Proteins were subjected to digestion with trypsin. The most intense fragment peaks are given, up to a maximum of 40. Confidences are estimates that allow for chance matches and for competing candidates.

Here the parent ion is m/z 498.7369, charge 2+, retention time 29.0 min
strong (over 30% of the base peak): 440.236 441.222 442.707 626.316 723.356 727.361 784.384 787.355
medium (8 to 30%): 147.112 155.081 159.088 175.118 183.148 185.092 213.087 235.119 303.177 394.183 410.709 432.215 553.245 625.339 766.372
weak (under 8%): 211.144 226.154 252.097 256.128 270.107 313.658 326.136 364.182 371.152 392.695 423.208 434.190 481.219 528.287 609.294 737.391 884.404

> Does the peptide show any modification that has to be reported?
None.

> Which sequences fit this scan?
DPGTWHQR, probability 99%

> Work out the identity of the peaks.
  155.08 internal-PG
  175.12 y1
  185.09 a2
  213.09 b2
  252.10 b3-H2O
  256.13 internal-PGT
  270.11 b3
  303.18 y2
  313.66 y4²⁺
  364.18 y5²⁺
  371.15 b4
  392.70 y6²⁺
  423.21 y3-NH3
  432.22 y7-H2O²⁺
  440.24 y3
  441.22 y7²⁺
  609.29 y4-NH3
  626.32 y4
  727.36 y5
  766.37 y6-H2O
  784.38 y6

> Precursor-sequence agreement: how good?
Theoretical m/z 498.7359; mass error +1.9 ppm.